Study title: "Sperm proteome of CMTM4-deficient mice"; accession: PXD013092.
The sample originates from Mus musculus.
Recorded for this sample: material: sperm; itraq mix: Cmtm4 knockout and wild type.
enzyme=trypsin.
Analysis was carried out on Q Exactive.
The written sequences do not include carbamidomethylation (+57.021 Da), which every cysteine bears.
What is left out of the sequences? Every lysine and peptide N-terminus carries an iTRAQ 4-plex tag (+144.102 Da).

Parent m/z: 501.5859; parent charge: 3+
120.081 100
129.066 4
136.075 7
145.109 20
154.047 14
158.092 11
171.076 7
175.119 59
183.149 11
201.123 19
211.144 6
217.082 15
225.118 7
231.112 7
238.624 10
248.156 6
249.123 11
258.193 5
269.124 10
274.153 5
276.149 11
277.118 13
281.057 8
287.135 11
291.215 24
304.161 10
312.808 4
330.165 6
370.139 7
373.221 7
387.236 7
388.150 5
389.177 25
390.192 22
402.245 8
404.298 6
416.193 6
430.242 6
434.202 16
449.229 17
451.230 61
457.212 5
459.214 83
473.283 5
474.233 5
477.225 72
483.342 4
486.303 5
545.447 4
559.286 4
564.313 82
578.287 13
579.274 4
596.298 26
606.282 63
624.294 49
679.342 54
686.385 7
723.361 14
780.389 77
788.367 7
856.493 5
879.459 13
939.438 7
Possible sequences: {"MNSFVTDIFER": "confident"}
PTMs: only the fixed ones
Error: +0.1 ppm
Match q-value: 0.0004
Protein: Histone H2B type 1-A (H2bc1, P70696)
Organism: Mus musculus
Neutral mass: 1501.736 Da
Assigned peaks: 120.081: imm F; 145.109: cleaved tag; 158.092: y1-NH3; 175.119: y1; 201.123: int. VT; 217.082: int. TD; 248.156: a1; 249.123: int. FE-CO; 276.149: b1; 277.118: int. FE; 287.135: y2-NH3; 304.161: y2; 330.165: int. TDI; 390.192: b2; 434.202: y3-NH3; 449.229: a3; 451.230: y3; 459.214: b3-H2O; 477.225: b3; 564.313: y4; 596.298: a4; 606.282: b4-H2O; 624.294: b4; 679.342: y5; 723.361: b5; 780.389: y6; 879.459: y7; 939.438: b7